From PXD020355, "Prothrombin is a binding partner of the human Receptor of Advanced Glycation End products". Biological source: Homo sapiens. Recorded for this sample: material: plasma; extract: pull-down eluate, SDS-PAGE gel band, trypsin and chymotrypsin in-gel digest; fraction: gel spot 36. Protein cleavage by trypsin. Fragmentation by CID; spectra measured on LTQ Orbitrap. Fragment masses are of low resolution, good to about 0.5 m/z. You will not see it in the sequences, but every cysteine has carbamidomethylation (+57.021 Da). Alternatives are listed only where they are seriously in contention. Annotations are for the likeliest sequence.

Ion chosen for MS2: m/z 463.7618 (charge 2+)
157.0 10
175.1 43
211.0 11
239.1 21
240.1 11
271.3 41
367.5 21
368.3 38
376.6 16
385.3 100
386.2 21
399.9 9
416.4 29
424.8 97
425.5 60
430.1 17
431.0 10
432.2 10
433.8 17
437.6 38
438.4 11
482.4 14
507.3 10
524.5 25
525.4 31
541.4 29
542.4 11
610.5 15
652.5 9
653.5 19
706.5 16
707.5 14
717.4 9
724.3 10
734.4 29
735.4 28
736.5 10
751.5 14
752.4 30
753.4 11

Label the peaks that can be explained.
175.1,y1 +R
385.3,y3 +PI
541.4,y4 +R
271.3,y4^2
399.9,y6^2 +QE
752.4,b6
157.0,y1-H2O
239.1,b2-H2O
734.4,b6-H2O
542.4,y4 isotope
753.4,b6 isotope

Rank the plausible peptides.
QQERPIR
How sure: 0.98

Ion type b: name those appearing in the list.
b6.

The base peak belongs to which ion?
The annotation at m/z 385.3 is y3, which stands for the last 3 residues (PIR), charge 1+.

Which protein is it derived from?
Fibrinogen beta chain (FGB, P02675), residues 118 to 124.